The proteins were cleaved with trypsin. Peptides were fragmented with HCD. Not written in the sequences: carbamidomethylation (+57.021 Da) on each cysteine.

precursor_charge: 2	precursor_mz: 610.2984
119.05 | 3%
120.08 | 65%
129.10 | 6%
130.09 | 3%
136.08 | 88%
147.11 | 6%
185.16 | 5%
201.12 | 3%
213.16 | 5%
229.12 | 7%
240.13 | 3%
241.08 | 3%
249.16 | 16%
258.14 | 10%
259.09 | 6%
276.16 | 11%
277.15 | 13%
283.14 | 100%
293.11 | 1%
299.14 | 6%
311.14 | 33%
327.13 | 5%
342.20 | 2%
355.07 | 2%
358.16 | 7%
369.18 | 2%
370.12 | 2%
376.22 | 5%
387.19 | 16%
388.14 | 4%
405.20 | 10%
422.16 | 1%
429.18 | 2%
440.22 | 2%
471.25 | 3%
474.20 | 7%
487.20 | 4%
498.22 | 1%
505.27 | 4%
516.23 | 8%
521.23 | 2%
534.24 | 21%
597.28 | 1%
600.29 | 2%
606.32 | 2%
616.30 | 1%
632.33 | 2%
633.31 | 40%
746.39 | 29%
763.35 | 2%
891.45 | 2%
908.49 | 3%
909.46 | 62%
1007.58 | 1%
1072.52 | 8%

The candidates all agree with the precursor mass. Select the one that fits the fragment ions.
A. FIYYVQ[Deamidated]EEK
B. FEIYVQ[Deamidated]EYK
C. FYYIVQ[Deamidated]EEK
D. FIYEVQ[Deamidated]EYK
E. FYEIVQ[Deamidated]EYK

The peptide is FYYIVQ[Deamidated]EEK (C). Ion matches (b and y): 6 for A, 2 for B, 10 for C, 2 for D and 4 for E.

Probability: 99%
Fragment matches: a2 (283.14), immonium Y (136.08), immonium F (120.08), y7 (909.46), y5 (633.31), b2 (311.14), y6 (746.39), y4 (534.24), y3-18 (387.19), int(YI-28) (249.16), int(YI) (277.15), y2 (276.16), y3 (405.20), y2-18 (258.14), y4-18 (516.23), y8 (1072.52), int(VQ[Deamidated]E) (358.16), int(VQ[Deamidated]) (229.12), b3 (474.20), int(YY-28) (299.14), y1-18 (129.10), int(Q[Deamidated]E) (259.09), y1 (147.11), int(YY) (327.13), int(IV) (213.16), int(IV-28) (185.16), int(YIV) (376.22), int(Q[Deamidated]EE) (388.14), int(VQ[Deamidated]EE) (487.20), int(YIVQ[Deamidated]) (505.27), int(Q[Deamidated]E-18) (241.08), int(VQ[Deamidated]-28) (201.12), y1-17 (130.09), int(IVQ[Deamidated]E) (471.25), int(IVQ[Deamidated]) (342.20), int(Q[Deamidated]EE-18) (370.12), int(YYI) (440.22), y7-18 (891.45)